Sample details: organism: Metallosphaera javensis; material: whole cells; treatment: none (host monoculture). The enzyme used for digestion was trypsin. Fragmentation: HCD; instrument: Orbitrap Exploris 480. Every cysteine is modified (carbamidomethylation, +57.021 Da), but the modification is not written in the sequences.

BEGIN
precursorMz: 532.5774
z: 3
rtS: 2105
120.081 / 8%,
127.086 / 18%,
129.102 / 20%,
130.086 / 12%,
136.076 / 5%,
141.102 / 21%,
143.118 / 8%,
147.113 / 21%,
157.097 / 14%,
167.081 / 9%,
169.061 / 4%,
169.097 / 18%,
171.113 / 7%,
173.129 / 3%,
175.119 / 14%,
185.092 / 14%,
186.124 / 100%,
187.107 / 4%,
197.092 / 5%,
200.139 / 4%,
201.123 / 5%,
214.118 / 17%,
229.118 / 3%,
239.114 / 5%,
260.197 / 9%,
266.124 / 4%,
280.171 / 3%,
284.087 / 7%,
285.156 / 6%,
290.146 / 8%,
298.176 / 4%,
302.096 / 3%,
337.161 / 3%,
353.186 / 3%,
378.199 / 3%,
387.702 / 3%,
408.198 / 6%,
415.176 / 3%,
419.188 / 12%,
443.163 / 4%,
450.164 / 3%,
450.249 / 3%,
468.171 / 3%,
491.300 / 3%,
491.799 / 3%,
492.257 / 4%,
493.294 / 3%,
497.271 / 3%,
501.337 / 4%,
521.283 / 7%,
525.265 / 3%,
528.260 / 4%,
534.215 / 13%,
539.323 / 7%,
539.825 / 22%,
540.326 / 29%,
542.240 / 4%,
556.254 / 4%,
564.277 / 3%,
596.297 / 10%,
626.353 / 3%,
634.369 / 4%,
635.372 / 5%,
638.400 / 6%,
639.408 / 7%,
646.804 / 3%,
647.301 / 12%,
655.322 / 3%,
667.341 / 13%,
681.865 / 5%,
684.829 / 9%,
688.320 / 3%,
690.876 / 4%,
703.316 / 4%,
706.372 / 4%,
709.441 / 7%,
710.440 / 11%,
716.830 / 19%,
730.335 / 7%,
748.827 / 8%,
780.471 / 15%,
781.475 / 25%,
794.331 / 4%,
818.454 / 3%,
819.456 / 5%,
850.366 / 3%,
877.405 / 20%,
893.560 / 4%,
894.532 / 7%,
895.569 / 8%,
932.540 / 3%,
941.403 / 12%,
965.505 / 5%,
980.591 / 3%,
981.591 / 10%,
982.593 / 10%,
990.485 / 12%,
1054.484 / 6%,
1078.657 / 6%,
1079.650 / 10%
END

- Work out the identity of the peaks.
  y_7-CH4SO (877.405), a_2 (129.102), y_12-CH4SO++ (716.830), y_1 (175.119), b_2 (157.097), y_4 (534.215), y_3 (419.188), y_5 (647.301), y_7 (941.403), y_8-CH4SO (990.485), imm. F (120.081), y_12++ (748.827), y_2 (290.146), y_6-CH4SO (730.335), y_8 (1054.484), y_6 (794.331), b_5 (542.240), y_10++ (646.804), b_6 (655.322)

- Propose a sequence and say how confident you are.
    VGM(ox)THIFM(ox)IDEDR (99%)
Apparently also in the isolation window: NVEGDPSIAAHQIIK, 3+, precursor 531.29. Ions: y_1 (147.113), b_2 (214.118), y_2 (260.197), y_4 (501.337), y_5 (638.400), y_7 (780.471), y_8 (893.560), y_9 (980.591)